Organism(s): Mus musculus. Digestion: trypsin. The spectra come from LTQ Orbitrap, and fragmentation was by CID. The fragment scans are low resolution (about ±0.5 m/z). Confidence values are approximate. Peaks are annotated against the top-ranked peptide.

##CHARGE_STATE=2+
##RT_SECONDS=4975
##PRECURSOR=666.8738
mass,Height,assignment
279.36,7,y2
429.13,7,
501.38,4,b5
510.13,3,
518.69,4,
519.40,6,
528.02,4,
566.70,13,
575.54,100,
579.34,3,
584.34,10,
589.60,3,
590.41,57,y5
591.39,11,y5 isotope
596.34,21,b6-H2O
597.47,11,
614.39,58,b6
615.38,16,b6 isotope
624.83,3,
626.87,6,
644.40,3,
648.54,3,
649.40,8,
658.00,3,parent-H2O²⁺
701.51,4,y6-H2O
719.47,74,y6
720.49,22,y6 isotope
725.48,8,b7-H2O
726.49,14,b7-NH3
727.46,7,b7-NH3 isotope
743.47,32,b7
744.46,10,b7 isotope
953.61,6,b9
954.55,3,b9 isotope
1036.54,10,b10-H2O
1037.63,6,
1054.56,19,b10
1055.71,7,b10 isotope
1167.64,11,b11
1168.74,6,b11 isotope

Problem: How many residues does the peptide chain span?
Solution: A total of 12 residues.

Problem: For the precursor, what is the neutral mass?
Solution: Using (m/z − 1.00728) × 2, the mass is 1331.733 Da.

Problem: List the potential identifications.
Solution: VVSNTIEPLTLF [very high]